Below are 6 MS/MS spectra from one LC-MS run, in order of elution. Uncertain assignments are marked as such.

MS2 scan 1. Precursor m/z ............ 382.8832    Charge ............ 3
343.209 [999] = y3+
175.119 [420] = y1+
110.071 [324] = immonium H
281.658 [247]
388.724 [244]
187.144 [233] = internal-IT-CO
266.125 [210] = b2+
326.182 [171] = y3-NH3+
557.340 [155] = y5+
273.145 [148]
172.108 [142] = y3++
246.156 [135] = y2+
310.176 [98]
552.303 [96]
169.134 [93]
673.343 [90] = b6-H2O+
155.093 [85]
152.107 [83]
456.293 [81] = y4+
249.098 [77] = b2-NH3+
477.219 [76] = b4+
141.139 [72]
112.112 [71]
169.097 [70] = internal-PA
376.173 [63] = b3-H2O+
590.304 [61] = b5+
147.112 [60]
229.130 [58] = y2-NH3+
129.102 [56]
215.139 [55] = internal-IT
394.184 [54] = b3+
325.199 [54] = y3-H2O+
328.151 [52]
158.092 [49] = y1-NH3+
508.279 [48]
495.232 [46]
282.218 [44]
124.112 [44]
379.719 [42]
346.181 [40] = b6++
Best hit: HQQT[-18.0106]ITIPAR, 65%; HQQTIT[-18.0106]IPAR, 10%
The doubt is over which residue is modified.

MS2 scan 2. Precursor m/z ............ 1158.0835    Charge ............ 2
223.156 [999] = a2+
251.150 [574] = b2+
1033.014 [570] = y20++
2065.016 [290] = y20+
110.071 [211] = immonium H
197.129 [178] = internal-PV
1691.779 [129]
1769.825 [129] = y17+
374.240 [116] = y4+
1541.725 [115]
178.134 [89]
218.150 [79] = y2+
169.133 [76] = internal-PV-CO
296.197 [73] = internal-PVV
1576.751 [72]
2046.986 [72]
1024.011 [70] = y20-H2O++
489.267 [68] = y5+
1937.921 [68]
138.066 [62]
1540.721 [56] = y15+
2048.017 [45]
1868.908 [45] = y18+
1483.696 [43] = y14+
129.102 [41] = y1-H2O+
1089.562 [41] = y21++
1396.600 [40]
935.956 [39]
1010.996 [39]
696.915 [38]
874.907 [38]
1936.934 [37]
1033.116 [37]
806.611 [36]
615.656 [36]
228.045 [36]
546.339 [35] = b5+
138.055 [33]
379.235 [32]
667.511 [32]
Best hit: HIPVVTQGSNVQSLTQDDGVAK with a sodium ion in place of a proton (+21.982 Da) (unlocalised), 40%

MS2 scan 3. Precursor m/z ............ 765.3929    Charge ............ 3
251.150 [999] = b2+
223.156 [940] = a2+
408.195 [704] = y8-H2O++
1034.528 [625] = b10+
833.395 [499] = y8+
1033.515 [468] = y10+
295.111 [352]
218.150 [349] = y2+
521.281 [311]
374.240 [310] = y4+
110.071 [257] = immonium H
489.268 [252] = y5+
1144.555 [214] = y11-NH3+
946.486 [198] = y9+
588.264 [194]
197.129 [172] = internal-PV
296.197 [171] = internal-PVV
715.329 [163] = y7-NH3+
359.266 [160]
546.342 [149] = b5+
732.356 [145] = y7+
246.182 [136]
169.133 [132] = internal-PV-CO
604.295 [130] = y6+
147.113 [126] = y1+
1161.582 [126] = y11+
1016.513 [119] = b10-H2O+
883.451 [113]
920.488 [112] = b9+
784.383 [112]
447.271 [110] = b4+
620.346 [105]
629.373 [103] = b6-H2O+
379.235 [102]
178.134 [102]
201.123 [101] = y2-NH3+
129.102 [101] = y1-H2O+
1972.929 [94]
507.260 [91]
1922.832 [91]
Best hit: HIPVVTQ[+0.9840]GSNVQSLTQDDGVAK, 55%; HIPVVTQGSN[+0.9840]VQSLTQDDGVAK, 40%
The doubt is over which residue is modified.

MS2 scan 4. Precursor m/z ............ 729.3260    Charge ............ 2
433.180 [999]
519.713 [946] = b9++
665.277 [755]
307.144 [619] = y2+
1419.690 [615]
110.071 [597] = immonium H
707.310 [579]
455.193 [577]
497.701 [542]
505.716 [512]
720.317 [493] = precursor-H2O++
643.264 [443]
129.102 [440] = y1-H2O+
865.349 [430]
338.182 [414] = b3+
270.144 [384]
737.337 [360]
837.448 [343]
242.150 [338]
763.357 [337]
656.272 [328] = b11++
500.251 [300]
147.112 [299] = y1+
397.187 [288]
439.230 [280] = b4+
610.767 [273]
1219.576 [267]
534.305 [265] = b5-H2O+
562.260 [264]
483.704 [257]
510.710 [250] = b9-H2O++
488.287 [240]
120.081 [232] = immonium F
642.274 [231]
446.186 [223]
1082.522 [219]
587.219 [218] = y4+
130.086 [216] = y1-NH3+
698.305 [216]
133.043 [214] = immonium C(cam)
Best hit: SLHTLFGDELC[+57.0215]K, carrying a calcium ion in place of two protons (+37.947 Da) at an undetermined site, 90%

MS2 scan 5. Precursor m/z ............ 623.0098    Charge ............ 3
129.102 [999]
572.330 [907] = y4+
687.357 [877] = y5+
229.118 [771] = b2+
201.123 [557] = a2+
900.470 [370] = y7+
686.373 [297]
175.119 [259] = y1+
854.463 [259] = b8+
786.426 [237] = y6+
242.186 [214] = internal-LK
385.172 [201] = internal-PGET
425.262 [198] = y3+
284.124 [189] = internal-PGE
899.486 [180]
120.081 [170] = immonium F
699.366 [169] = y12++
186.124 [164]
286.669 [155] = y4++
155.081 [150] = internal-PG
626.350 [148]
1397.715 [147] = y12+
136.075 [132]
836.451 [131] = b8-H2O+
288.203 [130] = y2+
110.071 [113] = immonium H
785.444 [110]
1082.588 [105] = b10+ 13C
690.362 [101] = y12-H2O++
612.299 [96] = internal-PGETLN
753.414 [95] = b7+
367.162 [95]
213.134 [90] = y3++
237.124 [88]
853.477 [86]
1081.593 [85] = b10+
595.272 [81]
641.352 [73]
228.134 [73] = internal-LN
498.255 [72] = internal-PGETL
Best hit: VELKPGETLNVN[+0.9840]FHLR, 95%
Share of listed intensity explained: 74%
Residues whose order the peaks leave open: V1-E2, L3-K4, P5-E7

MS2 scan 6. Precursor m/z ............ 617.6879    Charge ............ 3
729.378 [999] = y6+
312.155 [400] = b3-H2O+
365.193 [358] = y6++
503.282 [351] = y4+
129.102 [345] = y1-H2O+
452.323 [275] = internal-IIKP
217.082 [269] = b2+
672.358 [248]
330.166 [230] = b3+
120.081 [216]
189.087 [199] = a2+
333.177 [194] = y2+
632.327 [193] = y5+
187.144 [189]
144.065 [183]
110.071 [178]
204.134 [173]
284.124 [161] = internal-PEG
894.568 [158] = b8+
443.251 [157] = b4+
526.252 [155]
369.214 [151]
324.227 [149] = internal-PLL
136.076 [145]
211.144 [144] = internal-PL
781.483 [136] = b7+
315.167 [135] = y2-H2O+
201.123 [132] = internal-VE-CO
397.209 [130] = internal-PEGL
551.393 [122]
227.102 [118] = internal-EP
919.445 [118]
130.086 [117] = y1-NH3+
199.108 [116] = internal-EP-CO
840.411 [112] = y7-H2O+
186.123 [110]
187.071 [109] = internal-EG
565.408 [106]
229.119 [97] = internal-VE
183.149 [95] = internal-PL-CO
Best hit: DTIIKPLLVEPEGLE[+57.0215]K, 55%; DTIIKPLLVEPEGLEK[+57.0215], 15%
The doubt is over which residue is modified.

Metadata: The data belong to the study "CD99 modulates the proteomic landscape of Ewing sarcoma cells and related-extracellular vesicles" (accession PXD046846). The sample derives from Homo sapiens. The study asks how silencing of the surface molecule CD99 changes the proteome of Ewing sarcoma cells and their extracellular vesicles. Stable CD99-silenced (shRNA) and scrambled-control TC-71 cells were compared by label-free proteomics. This deposit holds the vesicle runs: two variants, each with two biological replicates injected twice. Sample details: strain: TC-71; material: extracellular vesicles from cell culture medium; health: Ewing sarcoma; medium: IMDM with 10% vesicle-depleted fetal bovine serum; time: 24 h conditioning; extract: RIPA lysate, tryptic digest. Proteolysis was carried out with trypsin. Run on Q Exactive.